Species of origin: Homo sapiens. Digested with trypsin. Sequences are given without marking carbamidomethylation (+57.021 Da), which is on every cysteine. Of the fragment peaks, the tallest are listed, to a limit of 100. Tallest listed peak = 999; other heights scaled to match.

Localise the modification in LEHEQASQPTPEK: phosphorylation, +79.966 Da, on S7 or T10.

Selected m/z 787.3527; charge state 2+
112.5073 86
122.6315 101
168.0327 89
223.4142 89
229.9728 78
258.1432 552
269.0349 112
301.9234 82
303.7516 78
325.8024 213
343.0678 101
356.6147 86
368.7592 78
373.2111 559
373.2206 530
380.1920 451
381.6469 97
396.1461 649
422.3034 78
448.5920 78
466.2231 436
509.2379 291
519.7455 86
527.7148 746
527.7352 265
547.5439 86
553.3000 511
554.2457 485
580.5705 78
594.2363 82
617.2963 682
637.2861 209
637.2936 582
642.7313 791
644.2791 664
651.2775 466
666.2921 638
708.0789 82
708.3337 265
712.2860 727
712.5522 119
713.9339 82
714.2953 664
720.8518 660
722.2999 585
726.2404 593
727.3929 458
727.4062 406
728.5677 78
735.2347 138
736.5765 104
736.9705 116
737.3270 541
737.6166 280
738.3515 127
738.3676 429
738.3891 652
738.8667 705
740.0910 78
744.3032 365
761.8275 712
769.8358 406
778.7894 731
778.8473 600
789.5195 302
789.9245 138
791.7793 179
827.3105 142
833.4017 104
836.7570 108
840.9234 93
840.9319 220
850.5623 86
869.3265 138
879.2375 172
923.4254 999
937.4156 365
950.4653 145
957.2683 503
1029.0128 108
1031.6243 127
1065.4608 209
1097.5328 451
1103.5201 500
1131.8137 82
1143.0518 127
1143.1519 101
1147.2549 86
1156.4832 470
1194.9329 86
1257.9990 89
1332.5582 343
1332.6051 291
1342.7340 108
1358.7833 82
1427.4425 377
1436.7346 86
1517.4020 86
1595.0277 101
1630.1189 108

The site is T10: LEHEQASQPT(+79.97)PEK. Putting the modification on T10 matches y5 at 651.2775 and b8 at 923.4254; putting it on S7 does not.

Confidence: high, 99%
Assignments: 258.14 = y2-H2O; 373.21 = y3; 380.19 = b3; 509.24 = b4; 553.30 = y5-H3PO4; 617.30 = y11-H3PO4²⁺; 637.29 = b5; 651.28 = y5; 666.29 = y11²⁺; 708.33 = b6; 714.30 = b12²⁺; 722.30 = y12-NH3²⁺; 738.37 = precursor-H3PO4²⁺; 738.87 = precursor-H3PO4²⁺ 13C; 778.85 = precursor-NH3²⁺; 923.43 = b8; 937.42 = y8; 1065.46 = y9; 1103.52 = b10-H3PO4